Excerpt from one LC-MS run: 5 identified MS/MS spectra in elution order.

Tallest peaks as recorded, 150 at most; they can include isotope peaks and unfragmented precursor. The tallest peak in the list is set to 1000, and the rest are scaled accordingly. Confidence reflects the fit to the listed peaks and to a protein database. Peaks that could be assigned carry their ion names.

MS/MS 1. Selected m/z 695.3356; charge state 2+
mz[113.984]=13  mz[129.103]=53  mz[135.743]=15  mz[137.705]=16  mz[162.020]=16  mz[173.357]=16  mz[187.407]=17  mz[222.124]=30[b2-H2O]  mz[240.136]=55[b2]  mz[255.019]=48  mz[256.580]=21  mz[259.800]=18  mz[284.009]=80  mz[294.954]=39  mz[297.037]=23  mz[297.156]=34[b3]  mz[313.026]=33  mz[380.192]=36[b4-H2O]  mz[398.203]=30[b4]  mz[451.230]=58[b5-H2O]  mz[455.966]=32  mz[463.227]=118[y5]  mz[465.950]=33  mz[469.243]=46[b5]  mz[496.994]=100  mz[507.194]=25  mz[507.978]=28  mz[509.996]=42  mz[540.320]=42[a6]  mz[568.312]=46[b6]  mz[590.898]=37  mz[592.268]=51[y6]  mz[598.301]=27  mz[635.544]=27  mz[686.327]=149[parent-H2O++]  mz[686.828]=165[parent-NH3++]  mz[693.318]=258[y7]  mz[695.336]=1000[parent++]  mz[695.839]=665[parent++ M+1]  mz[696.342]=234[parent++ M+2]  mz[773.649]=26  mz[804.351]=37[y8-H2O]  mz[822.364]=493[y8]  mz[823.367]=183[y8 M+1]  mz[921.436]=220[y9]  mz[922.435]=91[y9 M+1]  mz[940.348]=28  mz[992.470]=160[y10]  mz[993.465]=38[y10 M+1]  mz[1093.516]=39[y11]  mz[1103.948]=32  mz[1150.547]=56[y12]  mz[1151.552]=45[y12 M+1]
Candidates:
#1 (pyro)-QKGTAVETEGSGSR	confident
Elemental formula: C55H92N18O24 | Precursor error: +2.5 ppm | Intensity explained: 84% | Order not shown by the fragments: Q1-K2, G10-R14

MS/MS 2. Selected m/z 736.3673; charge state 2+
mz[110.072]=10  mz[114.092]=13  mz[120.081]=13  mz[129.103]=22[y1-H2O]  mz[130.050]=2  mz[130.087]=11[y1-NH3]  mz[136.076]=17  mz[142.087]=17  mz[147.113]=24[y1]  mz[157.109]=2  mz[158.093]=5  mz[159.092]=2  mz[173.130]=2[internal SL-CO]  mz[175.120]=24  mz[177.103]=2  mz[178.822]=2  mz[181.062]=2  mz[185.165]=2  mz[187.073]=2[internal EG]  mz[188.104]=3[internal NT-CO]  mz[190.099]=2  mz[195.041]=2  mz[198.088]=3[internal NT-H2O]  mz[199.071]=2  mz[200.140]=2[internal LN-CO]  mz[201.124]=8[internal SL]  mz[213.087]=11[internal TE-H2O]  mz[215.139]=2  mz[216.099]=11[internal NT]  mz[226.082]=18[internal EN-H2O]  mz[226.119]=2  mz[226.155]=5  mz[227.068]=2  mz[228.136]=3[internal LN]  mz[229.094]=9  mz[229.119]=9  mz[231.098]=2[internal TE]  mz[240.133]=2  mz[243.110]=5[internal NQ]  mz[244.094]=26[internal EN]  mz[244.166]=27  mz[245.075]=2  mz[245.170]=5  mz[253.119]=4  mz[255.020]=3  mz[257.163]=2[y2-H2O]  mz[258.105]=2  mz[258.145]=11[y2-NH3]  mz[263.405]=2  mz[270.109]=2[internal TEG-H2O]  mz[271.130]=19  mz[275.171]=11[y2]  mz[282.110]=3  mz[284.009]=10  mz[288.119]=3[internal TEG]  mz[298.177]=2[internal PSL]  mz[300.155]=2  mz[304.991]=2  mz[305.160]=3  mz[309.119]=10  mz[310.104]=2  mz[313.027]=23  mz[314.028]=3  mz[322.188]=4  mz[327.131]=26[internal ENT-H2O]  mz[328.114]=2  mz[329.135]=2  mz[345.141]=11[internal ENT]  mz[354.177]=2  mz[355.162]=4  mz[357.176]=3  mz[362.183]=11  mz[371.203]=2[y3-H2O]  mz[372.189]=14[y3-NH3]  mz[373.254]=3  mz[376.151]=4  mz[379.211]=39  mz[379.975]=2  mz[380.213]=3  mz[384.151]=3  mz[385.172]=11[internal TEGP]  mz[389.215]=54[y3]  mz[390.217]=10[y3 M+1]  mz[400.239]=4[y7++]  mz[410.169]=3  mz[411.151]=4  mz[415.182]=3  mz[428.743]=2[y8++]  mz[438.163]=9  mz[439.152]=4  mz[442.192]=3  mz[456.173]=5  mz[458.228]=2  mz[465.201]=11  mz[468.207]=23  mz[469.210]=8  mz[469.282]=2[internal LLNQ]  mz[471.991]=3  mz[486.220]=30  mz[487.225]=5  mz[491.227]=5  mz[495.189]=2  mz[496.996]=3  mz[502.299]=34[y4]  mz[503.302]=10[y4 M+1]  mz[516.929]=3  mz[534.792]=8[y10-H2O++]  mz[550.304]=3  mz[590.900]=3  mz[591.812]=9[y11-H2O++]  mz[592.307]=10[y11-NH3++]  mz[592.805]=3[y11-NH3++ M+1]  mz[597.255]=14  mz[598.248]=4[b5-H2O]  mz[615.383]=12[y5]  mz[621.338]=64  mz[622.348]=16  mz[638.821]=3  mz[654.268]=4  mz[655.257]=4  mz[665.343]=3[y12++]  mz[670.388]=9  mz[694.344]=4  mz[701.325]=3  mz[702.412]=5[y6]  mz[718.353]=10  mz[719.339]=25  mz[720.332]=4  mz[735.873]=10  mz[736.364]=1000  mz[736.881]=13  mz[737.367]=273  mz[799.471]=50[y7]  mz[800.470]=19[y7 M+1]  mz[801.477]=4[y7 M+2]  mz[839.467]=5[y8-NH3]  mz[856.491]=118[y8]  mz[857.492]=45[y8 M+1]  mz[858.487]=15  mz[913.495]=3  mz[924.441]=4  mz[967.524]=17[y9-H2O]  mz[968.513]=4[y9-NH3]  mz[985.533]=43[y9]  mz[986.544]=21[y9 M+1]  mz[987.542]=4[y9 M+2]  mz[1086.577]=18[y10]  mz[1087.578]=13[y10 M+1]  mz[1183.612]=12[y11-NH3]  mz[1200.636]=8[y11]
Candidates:
#1 (carb)-VENTEGPSLLNQK	fairly confident
Elemental formula: C61H102N18O24 | Precursor error: -7.7 ppm | Intensity explained: 29% | Order not shown by the fragments: none

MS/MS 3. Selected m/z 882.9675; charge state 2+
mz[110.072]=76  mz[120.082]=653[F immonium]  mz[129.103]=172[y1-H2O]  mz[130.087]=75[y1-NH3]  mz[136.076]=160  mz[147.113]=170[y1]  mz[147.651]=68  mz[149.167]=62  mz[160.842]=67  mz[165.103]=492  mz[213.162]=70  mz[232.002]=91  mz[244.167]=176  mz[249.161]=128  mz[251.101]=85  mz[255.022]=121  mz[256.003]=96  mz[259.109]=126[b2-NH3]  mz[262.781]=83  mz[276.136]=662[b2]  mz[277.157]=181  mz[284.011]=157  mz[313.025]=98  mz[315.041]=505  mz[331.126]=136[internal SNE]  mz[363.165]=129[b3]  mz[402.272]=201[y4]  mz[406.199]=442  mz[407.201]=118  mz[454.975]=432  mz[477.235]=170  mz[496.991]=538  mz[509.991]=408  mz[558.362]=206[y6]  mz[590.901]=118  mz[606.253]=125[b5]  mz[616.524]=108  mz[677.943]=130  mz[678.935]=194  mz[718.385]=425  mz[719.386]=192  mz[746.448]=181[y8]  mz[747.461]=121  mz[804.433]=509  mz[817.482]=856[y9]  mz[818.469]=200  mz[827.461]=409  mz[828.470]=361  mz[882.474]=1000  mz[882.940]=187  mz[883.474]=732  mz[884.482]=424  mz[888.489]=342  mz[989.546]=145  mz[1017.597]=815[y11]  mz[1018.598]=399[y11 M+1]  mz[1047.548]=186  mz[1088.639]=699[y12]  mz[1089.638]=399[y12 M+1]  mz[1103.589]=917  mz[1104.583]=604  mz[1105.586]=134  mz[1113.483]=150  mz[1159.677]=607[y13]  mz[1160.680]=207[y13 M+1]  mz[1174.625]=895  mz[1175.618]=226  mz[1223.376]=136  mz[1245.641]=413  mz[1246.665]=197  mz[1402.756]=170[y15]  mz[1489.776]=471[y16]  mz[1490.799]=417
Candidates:
#1 FQSNEAASLASTGVGVVK	confident
Elemental formula: C76H125N21O27 | Precursor error: +8.5 ppm | Intensity explained: 34% | Order not shown by the fragments: F1-Q2, N4-E5, S8-L9, S11-T12, G13-V14, G15-V17

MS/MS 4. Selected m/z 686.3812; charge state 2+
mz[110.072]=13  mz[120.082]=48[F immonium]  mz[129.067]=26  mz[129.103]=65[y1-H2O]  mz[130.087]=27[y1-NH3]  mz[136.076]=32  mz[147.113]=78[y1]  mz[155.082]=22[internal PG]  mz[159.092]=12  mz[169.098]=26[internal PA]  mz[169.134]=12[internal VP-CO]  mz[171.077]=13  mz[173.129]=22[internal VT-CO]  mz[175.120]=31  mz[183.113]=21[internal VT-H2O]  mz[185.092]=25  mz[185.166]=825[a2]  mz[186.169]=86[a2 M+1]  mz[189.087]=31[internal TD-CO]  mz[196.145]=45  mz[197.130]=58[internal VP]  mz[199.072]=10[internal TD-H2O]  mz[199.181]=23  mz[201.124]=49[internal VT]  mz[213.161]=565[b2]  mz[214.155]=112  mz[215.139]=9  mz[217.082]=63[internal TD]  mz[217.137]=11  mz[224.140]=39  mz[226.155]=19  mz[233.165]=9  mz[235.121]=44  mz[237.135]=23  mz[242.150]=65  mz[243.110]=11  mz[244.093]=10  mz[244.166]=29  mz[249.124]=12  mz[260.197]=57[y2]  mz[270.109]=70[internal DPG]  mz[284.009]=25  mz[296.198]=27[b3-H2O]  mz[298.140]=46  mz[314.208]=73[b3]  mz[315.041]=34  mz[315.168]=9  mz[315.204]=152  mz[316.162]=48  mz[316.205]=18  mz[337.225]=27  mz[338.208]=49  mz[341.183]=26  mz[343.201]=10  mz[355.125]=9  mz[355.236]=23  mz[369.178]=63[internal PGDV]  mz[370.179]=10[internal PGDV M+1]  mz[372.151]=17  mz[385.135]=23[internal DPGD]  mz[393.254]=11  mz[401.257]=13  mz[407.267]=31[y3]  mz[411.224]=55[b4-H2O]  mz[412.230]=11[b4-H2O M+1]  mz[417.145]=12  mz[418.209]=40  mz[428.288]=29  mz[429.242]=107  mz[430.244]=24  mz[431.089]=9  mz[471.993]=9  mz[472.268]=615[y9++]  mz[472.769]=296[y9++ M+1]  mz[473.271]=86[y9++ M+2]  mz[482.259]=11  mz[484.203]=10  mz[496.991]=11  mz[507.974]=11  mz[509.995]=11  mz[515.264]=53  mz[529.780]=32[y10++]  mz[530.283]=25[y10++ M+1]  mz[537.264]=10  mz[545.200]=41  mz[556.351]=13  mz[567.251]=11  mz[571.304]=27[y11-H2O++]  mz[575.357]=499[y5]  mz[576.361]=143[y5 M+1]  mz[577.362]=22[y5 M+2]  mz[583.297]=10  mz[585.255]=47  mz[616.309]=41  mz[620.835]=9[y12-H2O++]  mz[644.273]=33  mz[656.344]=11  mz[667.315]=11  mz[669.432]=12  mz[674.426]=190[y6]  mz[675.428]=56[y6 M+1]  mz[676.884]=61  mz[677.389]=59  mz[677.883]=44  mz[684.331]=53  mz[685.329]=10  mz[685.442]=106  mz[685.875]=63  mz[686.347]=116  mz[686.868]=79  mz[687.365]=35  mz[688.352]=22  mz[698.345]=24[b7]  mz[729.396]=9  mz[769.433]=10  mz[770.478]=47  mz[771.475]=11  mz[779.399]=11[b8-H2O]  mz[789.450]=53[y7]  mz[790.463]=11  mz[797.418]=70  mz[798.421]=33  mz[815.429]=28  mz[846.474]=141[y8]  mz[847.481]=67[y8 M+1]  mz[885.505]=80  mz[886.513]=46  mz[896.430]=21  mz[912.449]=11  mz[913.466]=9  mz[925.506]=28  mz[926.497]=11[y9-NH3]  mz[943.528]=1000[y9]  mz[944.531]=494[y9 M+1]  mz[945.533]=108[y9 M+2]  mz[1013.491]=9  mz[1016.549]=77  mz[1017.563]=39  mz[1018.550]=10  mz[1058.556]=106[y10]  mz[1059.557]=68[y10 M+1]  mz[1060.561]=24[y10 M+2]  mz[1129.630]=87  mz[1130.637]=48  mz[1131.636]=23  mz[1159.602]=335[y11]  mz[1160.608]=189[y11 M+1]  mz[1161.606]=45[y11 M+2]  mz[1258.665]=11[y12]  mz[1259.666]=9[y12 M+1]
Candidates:
#1 IVTDPGDVPAFLK	confident
Elemental formula: C64H102N14O19 | Precursor error: +2.4 ppm | Intensity explained: 70% | Order not shown by the fragments: P9-A10

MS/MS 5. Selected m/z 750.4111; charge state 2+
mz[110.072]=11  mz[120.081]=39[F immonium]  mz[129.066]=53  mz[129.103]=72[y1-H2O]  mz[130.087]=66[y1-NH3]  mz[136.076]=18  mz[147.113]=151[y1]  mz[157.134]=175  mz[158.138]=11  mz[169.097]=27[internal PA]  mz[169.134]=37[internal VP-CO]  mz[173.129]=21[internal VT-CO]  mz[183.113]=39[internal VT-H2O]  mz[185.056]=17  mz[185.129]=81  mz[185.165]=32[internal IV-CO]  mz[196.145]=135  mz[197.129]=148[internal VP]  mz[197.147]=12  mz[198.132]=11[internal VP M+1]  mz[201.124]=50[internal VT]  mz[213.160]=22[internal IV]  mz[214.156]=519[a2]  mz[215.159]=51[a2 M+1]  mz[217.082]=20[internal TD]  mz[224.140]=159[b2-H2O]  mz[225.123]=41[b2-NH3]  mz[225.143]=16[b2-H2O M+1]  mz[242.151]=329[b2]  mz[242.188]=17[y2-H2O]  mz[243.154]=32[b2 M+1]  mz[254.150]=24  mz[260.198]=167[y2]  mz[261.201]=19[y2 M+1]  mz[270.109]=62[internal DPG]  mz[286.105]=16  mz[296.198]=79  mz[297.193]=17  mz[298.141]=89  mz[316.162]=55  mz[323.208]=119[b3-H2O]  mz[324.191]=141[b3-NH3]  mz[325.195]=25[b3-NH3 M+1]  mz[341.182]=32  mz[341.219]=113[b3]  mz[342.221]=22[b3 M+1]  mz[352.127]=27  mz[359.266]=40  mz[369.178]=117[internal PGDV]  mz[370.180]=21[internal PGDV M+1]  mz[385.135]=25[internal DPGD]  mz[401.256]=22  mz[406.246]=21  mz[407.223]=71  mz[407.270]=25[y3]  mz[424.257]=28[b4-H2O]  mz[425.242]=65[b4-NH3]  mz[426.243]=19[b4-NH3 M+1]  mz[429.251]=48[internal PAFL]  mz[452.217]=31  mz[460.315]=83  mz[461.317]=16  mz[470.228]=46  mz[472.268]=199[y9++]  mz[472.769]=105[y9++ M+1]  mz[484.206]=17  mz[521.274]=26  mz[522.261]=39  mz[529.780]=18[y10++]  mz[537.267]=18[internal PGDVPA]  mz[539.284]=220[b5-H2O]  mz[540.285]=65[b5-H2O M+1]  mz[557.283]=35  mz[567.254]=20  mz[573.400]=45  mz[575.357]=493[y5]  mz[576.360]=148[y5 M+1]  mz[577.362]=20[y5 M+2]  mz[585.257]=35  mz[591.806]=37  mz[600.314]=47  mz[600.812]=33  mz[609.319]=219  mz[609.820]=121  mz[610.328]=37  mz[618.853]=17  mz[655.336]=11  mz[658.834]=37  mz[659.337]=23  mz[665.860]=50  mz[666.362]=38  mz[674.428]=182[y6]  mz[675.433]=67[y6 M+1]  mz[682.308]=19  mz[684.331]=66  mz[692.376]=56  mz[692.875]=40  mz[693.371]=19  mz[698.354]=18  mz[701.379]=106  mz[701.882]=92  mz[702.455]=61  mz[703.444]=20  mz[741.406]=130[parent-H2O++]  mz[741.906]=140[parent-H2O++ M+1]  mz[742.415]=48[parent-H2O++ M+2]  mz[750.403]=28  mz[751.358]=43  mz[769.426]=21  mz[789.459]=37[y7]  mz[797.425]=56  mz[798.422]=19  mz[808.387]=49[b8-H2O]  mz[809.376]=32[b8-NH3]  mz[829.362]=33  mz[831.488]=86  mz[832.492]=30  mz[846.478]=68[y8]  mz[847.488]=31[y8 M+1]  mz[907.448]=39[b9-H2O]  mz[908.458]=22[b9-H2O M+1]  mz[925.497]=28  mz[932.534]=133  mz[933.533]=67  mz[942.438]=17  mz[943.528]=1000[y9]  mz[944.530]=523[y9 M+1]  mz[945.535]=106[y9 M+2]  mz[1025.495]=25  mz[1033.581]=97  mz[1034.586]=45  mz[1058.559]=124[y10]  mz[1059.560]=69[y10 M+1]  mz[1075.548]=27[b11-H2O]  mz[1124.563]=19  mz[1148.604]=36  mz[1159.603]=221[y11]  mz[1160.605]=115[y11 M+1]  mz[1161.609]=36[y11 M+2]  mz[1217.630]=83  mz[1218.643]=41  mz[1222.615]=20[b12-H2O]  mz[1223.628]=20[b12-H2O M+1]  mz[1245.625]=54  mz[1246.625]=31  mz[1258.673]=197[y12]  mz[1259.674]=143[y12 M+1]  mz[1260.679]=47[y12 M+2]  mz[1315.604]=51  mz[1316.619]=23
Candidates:
#1 QIVTDPGDVPAFLK	confident
Elemental formula: C69H110N16O21 | Precursor error: +3.0 ppm | Intensity explained: 68% | Order not shown by the fragments: Q1-I2, P10-A11

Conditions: Organism(s): Homo sapiens. Fragmentation | HCD.